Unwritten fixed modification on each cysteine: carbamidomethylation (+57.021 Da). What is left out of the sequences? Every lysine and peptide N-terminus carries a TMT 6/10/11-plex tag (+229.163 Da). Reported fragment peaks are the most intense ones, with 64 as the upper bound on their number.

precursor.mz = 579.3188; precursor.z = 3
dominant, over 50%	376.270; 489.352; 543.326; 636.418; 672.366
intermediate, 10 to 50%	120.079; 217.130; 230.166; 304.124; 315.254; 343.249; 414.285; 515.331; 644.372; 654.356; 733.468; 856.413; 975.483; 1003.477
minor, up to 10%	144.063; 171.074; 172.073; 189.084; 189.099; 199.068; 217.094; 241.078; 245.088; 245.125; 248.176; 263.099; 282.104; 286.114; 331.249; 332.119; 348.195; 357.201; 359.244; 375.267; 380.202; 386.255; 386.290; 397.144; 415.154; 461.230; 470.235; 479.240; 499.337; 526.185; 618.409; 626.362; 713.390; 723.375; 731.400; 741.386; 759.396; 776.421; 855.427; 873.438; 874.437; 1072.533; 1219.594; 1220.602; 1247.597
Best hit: IAEESN(-17.03)FPFIK
Probability correct: 0.50
Fragment matches: F immonium = 120.079 | int N(-17.03)F-CO = 217.094 | int FP-CO = 217.130 | whole tag = 230.166 | int N(-17.03)F = 245.088 | int FP = 245.125 | a1 = 315.254 | int SN(-17.03)F = 332.119 | b1 = 343.249 | y1-NH3 = 359.244 | y1 = 376.270 | a2 = 386.290 | b2 = 414.285 | y2 = 489.352 | a3 = 515.331 | b3 = 543.326 | y3-H2O = 618.409 | y3 = 636.418 | a4 = 644.372 | b4-H2O = 654.356 | b4 = 672.366 | a5 = 731.400 | y4 = 733.468 | b5-H2O = 741.386 | b5 = 759.396 | b6 = 856.413 | a7 = 975.483 | b7 = 1003.477 | a9 = 1219.594 | a9 isotope = 1220.602 | b9 = 1247.597

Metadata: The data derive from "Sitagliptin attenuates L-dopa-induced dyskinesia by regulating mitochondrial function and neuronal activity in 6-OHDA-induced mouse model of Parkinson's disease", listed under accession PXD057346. Taxon: Mus musculus. Conditions of this sample: run type: fraction series; material: striatum; mixed conditions: vehicle + L-dopa and sitagliptin + L-dopa; fraction: fraction 07. Protease used: trypsin. Setup: Orbitrap Exploris 240, HCD.